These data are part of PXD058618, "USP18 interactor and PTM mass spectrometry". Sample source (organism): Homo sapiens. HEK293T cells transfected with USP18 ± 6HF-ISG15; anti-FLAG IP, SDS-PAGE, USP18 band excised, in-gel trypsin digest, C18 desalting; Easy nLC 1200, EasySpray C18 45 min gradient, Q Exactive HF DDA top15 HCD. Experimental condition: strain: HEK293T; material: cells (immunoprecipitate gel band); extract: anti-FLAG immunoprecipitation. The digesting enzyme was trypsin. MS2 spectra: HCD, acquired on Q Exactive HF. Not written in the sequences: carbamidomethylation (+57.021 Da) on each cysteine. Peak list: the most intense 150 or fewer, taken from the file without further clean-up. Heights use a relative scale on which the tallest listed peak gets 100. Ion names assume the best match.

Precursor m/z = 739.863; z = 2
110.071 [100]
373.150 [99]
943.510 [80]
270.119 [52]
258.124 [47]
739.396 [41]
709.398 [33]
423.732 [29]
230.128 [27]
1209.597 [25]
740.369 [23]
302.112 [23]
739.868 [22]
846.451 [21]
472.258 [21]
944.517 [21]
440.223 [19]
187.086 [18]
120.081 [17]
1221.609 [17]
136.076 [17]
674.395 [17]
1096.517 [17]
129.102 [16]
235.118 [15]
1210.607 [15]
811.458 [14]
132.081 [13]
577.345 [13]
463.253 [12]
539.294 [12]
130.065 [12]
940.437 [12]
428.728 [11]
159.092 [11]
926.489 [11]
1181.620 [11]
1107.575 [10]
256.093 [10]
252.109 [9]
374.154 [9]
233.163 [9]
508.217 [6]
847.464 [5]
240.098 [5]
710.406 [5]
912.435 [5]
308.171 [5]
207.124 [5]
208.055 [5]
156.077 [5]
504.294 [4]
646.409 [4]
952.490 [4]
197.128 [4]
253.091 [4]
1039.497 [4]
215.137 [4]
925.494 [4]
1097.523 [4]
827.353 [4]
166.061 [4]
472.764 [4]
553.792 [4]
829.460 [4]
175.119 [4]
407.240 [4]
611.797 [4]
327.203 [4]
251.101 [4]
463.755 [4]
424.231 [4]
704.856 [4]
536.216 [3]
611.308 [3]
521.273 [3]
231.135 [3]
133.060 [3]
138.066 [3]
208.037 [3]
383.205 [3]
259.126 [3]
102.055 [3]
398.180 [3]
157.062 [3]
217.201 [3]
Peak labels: 110.071: immonium H, 133.060: y1, 136.076: immonium Y, 159.092: immonium W, 207.124: int(PH-28), 230.128: a2, 235.118: int(PH), 252.109: y2-18, 253.091: y2-17, 258.124: b2, 259.126: b2 M+1, 270.119: y2, 302.112: int(WD), 308.171: int(HGL), 327.203: int(GLVG), 373.150: b3, 374.154: b3 M+1, 383.205: y3, 398.180: int(YPH), 407.240: int(HGLV), 423.732: y8^2+, 424.231: y8^2+ M+1, 440.223: y4, 472.258: y9^2+, 472.764: y9^2+ M+1, 504.294: int(PHGLV), 508.217: a4, 536.216: b4, 539.294: y5, 553.792: y10^2+, 611.308: y11^2+, 709.398: y7, 710.406: y7 M+1, 827.353: b7, 846.451: y8, 912.435: a8, 926.489: y9-17, 940.437: b8, 943.510: y9, 944.517: y9 M+1, 1039.497: b9, 1096.517: b10, 1097.523: b10 M+1, 1209.597: b11, 1210.607: b11 M+1, 1221.609: y11
Peptide: AWDYPHGLVGLHN - 99%
Modified residues: none | Matched intensity: 70% | Protein's organism: Homo sapiens | Observed mass: 1477.711 Da | Termini: one end was not made by the enzyme | Order not shown by the fragments: A1-W2